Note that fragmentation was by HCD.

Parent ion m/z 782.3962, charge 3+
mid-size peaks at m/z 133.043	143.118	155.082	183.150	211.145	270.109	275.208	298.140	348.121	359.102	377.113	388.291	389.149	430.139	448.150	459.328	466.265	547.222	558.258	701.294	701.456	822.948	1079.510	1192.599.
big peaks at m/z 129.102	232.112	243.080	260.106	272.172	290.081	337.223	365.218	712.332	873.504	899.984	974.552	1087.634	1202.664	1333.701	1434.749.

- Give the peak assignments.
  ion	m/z
y2 +KK	275.208
y3 +L	388.291
y4 +A	459.328
y6 +LE	701.456
y8 +GD	873.504
y9 +T	974.552
y10 +L	1087.634
y11 +D	1202.664
y12 +M	1333.701
y13 +T	1434.749
y15^2 +PI	822.948
y17^2 +PG	899.984
b2 +VC(cam)	260.106
b3 +E	389.149
b5 +SA	547.222
b7 +PG	701.294
y1-H2O	129.102
a2	232.112
internal PG	155.082
internal PI-CO	183.150
internal PI	211.145
internal C(cam)E	290.081
internal TMD	348.121
internal C(cam)ES-H2O	359.102
internal PGPI	365.218
internal C(cam)ES	377.113
internal C(cam)ESA	448.150
internal PGPIT	466.265
internal PITMD	558.258
C(cam) immonium	133.043

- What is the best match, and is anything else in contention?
  VC(cam)ESAPGPITMDLTGDLEALKK (very high)

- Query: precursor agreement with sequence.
  Error in ppm: +0.6 (calculated m/z 782.3958).

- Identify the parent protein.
  Rho GDP-dissociation inhibitor 2 (ARHGDIB, P52566), residues 75 to 96.

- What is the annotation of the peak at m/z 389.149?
  For m/z 389.149, the assignment is b3: the first 3 residues (VCE), charge 1+.

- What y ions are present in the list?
  y2, y3, y4, y6, y8, y9, y10, y11, y12, y13, y15 and y17.